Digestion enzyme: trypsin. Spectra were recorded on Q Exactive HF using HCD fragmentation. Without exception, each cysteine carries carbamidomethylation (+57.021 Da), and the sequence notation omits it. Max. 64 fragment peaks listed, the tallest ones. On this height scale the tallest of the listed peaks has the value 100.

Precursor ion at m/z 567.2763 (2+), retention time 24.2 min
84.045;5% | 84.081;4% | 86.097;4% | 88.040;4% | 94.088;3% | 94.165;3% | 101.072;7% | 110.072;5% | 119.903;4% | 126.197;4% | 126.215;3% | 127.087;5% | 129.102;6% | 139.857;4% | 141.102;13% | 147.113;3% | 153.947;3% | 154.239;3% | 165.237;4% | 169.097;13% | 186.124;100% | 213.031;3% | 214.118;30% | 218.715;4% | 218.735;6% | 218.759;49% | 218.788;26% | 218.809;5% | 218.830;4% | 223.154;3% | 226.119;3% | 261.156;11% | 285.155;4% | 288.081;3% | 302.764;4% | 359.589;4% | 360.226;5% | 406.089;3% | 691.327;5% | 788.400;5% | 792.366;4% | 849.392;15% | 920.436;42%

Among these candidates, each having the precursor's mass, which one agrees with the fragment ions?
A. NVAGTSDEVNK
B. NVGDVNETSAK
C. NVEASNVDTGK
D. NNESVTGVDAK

Choice A (NVAGTSDEVNK). Matches (b and y ions) = 9 for A, 3 for B, 3 for C and 1 for D.

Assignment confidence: confident, 99%
Matched peaks:
147.11 → y1
261.16 → y2
360.23 → y3
691.33 → y6
792.37 → y7
849.39 → y8
920.44 → y9
214.12 → b2
285.16 → b3
129.10 → y1-18
186.12 → a2
84.05 → imm(E-18)
84.08 → imm(K-17)
88.04 → imm(D)